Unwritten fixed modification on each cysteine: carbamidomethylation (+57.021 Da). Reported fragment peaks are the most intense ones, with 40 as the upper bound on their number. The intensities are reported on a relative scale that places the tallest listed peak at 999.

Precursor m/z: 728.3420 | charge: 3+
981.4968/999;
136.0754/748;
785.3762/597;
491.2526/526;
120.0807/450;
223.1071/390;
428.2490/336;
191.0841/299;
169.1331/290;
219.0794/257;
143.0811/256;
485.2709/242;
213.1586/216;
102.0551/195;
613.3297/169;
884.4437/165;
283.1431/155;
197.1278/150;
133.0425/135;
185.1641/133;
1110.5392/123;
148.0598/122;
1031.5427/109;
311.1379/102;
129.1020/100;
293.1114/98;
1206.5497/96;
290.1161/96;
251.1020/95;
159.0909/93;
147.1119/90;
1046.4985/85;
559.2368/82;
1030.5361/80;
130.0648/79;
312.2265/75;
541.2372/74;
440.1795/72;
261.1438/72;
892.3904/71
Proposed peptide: SMATWSVFYEPVGDQGPPSK (confidence 99%)
Modified residues: none
Monoisotopic mass: 2182.0041 Da
Mass error: +0.0 ppm
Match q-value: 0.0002
Protein match: Bet v I/Major latex protein domain-containing protein (AXG93_698s1070, A0A176VEK5)
Organism: Marchantia polymorpha
Neutral mass: 2182.004 Da
Residues whose order the peaks leave open: S1-M2, T4-Y9, G13-D14, P17-S19
Ion assignments:
102.06,imm E
120.08,imm F
129.10,y1-H2O
136.08,imm Y
147.11,y1
159.09,imm W
169.13,int(PV-CO)
191.08,a2
197.13,int(PV)
219.08,b2
283.14,int(FY-CO)
290.12,b3
293.11,int(YE)
311.14,int(FY)
428.25,y4
440.18,int(FYE)
485.27,y5
491.25,y10++
559.24,b5-H2O
613.33,y6
785.38,y8
884.44,y9
981.50,y10
1110.54,y11

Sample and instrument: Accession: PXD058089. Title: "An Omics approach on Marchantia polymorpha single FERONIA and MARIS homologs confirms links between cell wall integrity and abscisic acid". The sample was taken from Marchantia polymorpha. Conditions of this sample: run type: fraction series; material: thallus with rhizoids; pooled conditions: Tak-1, Tak-2, Mpfer-1, Mpmri-1; extract: strong cation exchange fractionation; fraction: SCX fraction 7. The proteins were cleaved with trypsin. Instrument: Q Exactive Plus; fragmentation: HCD.